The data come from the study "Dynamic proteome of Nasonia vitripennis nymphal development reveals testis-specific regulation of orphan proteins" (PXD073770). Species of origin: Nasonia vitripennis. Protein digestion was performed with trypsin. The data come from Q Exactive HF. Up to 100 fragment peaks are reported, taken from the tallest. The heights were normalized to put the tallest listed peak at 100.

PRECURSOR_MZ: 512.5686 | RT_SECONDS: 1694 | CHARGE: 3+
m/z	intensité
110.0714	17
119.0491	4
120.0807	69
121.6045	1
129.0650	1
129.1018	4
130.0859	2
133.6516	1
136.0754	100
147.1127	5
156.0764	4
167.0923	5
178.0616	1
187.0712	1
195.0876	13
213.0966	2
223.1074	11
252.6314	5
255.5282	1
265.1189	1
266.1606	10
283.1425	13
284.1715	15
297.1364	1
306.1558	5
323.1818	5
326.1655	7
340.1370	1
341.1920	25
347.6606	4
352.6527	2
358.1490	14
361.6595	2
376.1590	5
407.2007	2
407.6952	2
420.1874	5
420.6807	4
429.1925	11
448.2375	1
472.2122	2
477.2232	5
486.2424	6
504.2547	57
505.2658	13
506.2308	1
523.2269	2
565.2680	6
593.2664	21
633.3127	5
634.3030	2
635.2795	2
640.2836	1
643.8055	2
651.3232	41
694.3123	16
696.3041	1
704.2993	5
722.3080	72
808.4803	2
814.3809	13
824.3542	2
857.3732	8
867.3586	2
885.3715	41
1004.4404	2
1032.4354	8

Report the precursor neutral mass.
The expression (m/z − 1.00728) × 3 evaluates to 1534.684 Da.

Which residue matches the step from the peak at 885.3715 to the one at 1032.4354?
The two peaks differ by 147.0639; this matches phenylalanine (F), residue mass 147.0684.

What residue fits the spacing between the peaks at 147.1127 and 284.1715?
That is a gap of 137.0588, so it matches histidine (H) (residue mass 137.0589).

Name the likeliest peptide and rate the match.
SYRGEEYFYGHK
Probability: 99%

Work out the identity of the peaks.
110.0714 [immonium H]; 120.0807 [immonium F]; 129.1018 [y1-H2O]; 130.0859 [y1-NH3]; 136.0754 [immonium Y]; 147.1127 [y1]; 167.0923 [internal GH-CO]; 187.0712 [internal GE]; 195.0876 [internal GH]; 223.1074 [a2]; 252.6314 [y4^2]; 266.1606 [y2-H2O]; 284.1715 [y2]; 297.1364 [b5^2]; 323.1818 [y3-H2O]; 326.1655 [y5^2]; 341.1920 [y3]; 352.6527 [b6-H2O^2]; 358.1490 [internal YGH]; 361.6595 [b6^2]; 407.2007 [b3]; 407.6952 [y6^2]; 472.2122 [y7^2]; 486.2424 [y4-H2O]; 504.2547 [y4]; 506.2308 [internal YRGE]; 565.2680 [a5]; 593.2664 [b5]; 634.3030 [y5-NH3]; 651.3232 [y5]; 694.3123 [a6]; 704.2993 [b6-H2O]; 722.3080 [b6]; 814.3809 [y6]; 857.3732 [a7]; 867.3586 [b7-H2O]; 885.3715 [b7]; 1004.4404 [a8]; 1032.4354 [b8]

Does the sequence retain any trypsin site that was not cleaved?
The peptide has 1, after R3.

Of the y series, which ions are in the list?
y1, y2, y3, y4, y5, y6 and y7.